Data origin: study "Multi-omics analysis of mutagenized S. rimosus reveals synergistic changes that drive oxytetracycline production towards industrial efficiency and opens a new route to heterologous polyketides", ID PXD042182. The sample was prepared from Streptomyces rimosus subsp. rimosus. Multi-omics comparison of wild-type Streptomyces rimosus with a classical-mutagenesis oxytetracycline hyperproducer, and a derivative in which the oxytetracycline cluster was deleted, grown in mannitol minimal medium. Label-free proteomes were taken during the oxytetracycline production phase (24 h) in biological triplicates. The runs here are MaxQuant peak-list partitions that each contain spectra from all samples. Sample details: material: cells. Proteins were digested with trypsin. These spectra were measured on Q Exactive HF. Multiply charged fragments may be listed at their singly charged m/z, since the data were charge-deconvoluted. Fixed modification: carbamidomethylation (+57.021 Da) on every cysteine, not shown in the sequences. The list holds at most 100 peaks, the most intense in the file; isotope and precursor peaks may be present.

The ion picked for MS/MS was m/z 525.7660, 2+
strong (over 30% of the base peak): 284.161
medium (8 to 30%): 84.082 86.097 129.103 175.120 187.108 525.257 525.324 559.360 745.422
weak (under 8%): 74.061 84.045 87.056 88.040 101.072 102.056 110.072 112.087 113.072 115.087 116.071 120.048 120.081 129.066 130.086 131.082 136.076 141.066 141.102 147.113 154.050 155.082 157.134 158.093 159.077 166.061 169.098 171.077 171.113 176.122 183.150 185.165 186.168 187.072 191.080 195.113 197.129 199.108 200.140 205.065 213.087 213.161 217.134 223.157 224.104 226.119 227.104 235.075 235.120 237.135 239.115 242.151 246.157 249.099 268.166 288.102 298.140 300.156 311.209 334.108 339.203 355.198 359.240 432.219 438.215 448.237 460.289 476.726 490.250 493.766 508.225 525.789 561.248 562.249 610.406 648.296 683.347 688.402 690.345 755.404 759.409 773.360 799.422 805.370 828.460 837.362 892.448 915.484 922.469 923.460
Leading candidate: ASM(+15.99)GEVTLAR
Match confidence: very strong
Could also be: nothing close
Calculated mass: 1049.5175 Da
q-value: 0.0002
Source protein: cAMP receptor protein (crp5, A0ABY3Z127)
Protein's organism: Streptomyces rimosus
Observed mass: 1049.517 Da
Order not fixed by the main ion series: none
Identified fragments:
175.120 y1
246.157 y2
359.240 y3
460.289 y4
559.360 y5
688.402 y6
745.422 y7
490.250 y9^2
159.077 b2
158.093 y1-17
828.460 y8-64
438.215 y8-17^2
141.066 b2-18
288.102 b3-18
131.082 a2
493.766 precursor-64^2
334.108 int. M(+15.99)GE
74.061 imm T
84.045 imm E-18
86.097 imm L/I
102.056 imm E
112.087 imm R-17
176.122 y1 13C